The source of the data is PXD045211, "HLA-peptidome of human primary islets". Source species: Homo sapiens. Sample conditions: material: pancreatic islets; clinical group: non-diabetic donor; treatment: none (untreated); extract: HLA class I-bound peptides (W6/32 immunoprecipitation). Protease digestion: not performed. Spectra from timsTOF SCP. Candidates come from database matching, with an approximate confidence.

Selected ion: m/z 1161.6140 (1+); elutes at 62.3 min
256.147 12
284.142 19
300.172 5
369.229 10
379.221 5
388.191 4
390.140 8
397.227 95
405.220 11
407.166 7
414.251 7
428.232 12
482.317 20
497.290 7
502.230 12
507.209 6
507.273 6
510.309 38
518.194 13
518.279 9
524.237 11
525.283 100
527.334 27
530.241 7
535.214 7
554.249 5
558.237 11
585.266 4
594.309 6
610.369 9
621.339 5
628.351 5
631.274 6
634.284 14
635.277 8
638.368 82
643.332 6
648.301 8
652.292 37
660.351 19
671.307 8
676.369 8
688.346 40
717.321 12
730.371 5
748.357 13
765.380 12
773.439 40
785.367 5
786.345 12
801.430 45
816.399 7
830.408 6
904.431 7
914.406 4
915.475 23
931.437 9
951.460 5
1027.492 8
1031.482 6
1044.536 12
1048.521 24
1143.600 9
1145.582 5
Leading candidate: IPWLQYNEV (prob. 0.99)
Modified residues: none
Molecular formula: C56H80N12O15
Monoisotopic mass: 1160.5866 Da
Error: +17.3 ppm
Share of listed intensity explained: 71%
Species: Homo sapiens
Peak annotations:
* 256.147 = internal-PW-28
* 284.142 = internal-PW
* 300.172 = internal-WL
* 369.229 = a3
* 397.227 = b3
* 405.220 = internal-LQY
* 428.232 = internal-WLQ
* 482.317 = a4
* 507.209 = y4-17
* 510.309 = b4
* 524.237 = y4
* 525.283 = internal-PWLQ
* 535.214 = internal-QYNE
* 610.369 = a5
* 621.339 = b5-17
* 634.284 = y5-18
* 635.277 = y5-18 13C
* 638.368 = b5
* 652.292 = y5
* 688.346 = internal-PWLQY
* 748.357 = y6-17
* 765.380 = y6
* 773.439 = a6
* 801.430 = b6
* 915.475 = b7
* 951.460 = y7
* 1027.492 = b8-17
* 1031.482 = y8-17
* 1048.521 = y8